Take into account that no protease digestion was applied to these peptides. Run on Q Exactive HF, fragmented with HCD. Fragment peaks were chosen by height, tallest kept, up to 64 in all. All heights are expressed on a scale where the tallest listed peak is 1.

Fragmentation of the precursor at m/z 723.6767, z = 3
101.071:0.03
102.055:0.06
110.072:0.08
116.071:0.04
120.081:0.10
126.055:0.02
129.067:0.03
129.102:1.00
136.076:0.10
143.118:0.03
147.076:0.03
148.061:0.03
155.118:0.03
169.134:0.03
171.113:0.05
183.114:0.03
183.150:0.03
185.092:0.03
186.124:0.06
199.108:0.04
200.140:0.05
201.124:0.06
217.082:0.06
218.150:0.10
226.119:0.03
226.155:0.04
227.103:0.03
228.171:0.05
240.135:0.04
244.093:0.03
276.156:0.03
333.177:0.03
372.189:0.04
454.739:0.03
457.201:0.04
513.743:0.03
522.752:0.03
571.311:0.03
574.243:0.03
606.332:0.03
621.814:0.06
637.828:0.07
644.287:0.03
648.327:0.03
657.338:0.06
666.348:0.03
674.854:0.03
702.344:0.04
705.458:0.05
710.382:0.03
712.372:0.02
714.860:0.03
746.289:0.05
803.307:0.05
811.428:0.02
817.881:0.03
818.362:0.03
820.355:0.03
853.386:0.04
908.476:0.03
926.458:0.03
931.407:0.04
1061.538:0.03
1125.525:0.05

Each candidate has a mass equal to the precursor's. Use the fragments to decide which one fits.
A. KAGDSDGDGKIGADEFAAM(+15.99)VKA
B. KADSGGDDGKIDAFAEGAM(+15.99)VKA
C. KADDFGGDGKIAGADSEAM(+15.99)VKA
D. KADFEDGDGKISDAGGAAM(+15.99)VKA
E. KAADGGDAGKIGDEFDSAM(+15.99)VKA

KAGDSDGDGKIGADEFAAM(+15.99)VKA (A). Looking at matched b and y ions, we get 14 for A, 10 for B, 4 for C, 5 for D and 4 for E.

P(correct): 99%
Marked peaks: 218.150 (y2), 606.332 (y6), 1125.525 (y11), 712.372 (y14(2+)), 200.140 (b2), 372.189 (b4), 574.243 (b6), 746.289 (b8), 803.307 (b9), 931.407 (b10), 522.752 (b11(2+)), 644.287 (b14(2+)), 817.881 (b17(2+)), 853.386 (b18(2+)), 201.124 (y2-NH3), 674.854 (y13-H2O(2+)), 183.114 (b2-NH3), 240.135 (b3-NH3), 120.081 (b3-H2O(2+)), 457.201 (b10-H2O(2+)), 513.743 (b11-H2O(2+)), 702.344 (precursor-CH4SO(3+)), 244.093 (int AGD), 102.055 (E immonium)